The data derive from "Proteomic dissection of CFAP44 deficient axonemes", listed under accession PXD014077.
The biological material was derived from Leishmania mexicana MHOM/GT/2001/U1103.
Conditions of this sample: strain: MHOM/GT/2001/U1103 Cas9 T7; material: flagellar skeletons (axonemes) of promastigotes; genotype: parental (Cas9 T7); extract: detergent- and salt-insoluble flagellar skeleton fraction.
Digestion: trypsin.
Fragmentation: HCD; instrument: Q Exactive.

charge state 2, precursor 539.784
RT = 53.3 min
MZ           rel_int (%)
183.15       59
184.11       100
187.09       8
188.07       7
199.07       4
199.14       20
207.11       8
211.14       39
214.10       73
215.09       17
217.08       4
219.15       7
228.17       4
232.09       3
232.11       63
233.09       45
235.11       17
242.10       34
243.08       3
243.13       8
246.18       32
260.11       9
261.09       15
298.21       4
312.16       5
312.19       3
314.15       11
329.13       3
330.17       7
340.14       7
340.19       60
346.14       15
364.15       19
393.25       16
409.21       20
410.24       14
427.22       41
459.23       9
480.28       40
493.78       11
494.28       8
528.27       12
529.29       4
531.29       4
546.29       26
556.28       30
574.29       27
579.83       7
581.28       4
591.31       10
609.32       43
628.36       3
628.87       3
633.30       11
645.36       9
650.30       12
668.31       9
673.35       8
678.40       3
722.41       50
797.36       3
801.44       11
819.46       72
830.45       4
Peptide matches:
#1 QMPLESFVK	99%
Elemental formula: C49H79N11O14S
Monoisotopic mass: 1077.5529 Da
Bonds covered: 6 of 8
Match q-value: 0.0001
From protein: Dynein heavy chain (LMXM_28_0610, E9AZM2)
Residues: 416-424
Species: Leishmania mexicana
Measured neutral mass: 1077.553 Da
Ions assigned: y2 = 246.18, y3 = 393.25, y4 = 480.28, y5 = 609.32, y6 = 722.41, y7 = 819.46, y7++ = 410.24, b2 = 260.11, y2-H2O = 228.17, y5-H2O = 591.31, y7-H2O = 801.44, b2-H2O = 242.10, b2-NH3 = 243.08, b3-NH3 = 340.14, b5-H2O = 581.28, b6-H2O = 668.31, a2 = 232.11, LES internal = 330.17, PLE internal = 340.19, ESF-H2O internal = 346.14, ESF internal = 364.15, PLES internal = 427.22, PLESF internal = 574.29, PLESFV internal = 673.35